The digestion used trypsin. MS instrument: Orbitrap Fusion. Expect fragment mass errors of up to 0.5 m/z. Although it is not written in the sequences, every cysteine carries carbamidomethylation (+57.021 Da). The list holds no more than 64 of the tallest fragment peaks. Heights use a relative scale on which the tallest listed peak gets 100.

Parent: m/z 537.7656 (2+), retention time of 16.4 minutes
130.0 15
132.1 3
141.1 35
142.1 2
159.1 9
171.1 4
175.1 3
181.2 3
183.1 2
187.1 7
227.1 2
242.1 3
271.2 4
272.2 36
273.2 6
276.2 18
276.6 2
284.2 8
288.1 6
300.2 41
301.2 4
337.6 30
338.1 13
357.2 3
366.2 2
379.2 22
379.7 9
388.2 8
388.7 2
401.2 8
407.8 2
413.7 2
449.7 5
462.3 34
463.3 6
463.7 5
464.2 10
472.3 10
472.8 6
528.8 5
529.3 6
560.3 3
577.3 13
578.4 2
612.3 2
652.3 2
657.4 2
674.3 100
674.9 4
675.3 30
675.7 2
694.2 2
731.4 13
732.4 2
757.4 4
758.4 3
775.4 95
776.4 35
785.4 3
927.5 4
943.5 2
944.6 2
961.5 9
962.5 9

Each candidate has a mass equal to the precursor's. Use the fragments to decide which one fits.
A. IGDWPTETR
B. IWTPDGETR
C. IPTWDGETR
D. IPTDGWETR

It's B: IWTPDGETR. The counts of b and y ions that match are 5 for A, 11 for B, 5 for C and 3 for D.

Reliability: confident, 99%
Fragment ions: 175.1 y1+ +R, 276.2 y2+ +T, 462.3 y4+ +GE, 577.3 y5+ +D, 674.3 y6+ +P, 337.6 y6++, 775.4 y7+ +T, 961.5 y8+ +W, 300.2 b2+ +IW, 401.2 b3+ +T, 560.3 y5-NH3+, 657.4 y6-NH3+, 757.4 y7-H2O+, 379.2 y7-H2O++, 943.5 y8-H2O+, 472.3 y8-H2O++, 652.3 b6-H2O+, 272.2 a2+, 388.2 y7++ or y3-NH3+, 528.8 p-H2O++, 159.1 imm(W), 463.3 y4+ iso1, 578.4 y5+ iso1, 776.4 y7+ iso1